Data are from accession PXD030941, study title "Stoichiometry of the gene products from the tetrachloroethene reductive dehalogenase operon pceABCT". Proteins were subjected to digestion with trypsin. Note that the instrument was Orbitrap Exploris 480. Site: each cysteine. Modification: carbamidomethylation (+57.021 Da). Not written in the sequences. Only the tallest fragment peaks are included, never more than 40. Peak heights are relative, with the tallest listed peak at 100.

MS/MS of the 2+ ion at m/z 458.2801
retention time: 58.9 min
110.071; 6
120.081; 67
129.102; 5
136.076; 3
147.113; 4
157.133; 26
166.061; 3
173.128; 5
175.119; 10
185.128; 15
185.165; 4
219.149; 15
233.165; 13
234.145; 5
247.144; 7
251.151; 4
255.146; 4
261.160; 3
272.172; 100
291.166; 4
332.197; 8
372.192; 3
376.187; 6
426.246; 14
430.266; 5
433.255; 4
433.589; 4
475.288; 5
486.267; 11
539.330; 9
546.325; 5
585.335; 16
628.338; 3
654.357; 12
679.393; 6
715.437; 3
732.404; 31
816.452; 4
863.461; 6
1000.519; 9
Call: SLLEGIGVK (confidence 45%); else SIIVLDQK (confidence 20%); else another sequence or form (confidence 35%)
Precursor neutral mass: 914.546 Da
Ions assigned for the first candidate:
110.071; 6 none
120.081; 67 none
129.102; 5 y1-18
136.076; 3 none
147.113; 4 y1
157.133; 26 none
166.061; 3 none
173.128; 5 a2
175.119; 10 none
185.128; 15 none
185.165; 4 none
219.149; 15 none
233.165; 13 none
234.145; 5 none
247.144; 7 none
251.151; 4 none
255.146; 4 none
261.160; 3 none
272.172; 100 none
291.166; 4 none
332.197; 8 none
372.192; 3 none
376.187; 6 none
426.246; 14 none
430.266; 5 none
433.255; 4 none
433.589; 4 none
475.288; 5 none
486.267; 11 none
539.330; 9 none
546.325; 5 none
585.335; 16 y6-17
628.338; 3 none
654.357; 12 none
679.393; 6 none
715.437; 3 y7
732.404; 31 none
816.452; 4 none
863.461; 6 none
1000.519; 9 none